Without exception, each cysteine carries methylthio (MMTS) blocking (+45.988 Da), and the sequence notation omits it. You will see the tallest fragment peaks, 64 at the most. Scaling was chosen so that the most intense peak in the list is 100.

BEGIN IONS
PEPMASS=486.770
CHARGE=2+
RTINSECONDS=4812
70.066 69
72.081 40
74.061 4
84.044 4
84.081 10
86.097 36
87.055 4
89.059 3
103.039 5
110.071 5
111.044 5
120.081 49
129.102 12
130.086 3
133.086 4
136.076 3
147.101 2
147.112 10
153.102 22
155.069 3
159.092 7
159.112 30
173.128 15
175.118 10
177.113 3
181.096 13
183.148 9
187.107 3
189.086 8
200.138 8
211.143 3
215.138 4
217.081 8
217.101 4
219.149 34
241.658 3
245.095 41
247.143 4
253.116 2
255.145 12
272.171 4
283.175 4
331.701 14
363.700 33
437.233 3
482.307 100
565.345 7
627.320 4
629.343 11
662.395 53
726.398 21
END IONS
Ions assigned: 175.118 = y(1), 272.171 = y(2), 482.307 = y(4), 241.658 = y(4)^2, 629.343 = y(5), 726.398 = y(6), 363.700 = y(6)^2, 437.233 = y(7)^2, 247.143 = b(2), 255.145 = y(2)-NH3, 565.345 = y(5)-CH4SO, 662.395 = y(6)-CH4SO, 331.701 = y(6)-CH4SO^2, 219.149 = a(2), 183.148 = int. PL-CO, 211.143 = int. PL, 217.101 = int. PM[Oxidation]-CO, 245.095 = int. PM[Oxidation], 70.066 = Imm-P, 72.081 = Imm-V, 86.097 = Imm-L/I, 120.081 = Imm-F
Suggested sequence: VFPM[Oxidation]PLPR
ID confidence: 99%
Modifications: oxidation on M4; Molecular formula: C46H73N11O10S; Monoisotopic mass: 971.5263 Da; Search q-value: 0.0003; Protein match: Condensin complex subunit 2 (NCAPH, Q15003); Species: Homo sapiens; Neutral mass: 971.525 Da; Order not shown by the fragments: P5-L6

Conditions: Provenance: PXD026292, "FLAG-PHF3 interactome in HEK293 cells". The origin of the sample is Homo sapiens. Experimental condition: strain: HEK293T; material: cells (anti-FLAG immunoprecipitate); treatment: empty vector control; time: 48 h after transfection; extract: glycine eluate, trypsin digest. The sample was digested using trypsin. Tandem mass spectra were obtained on Q Exactive by means of HCD fragmentation.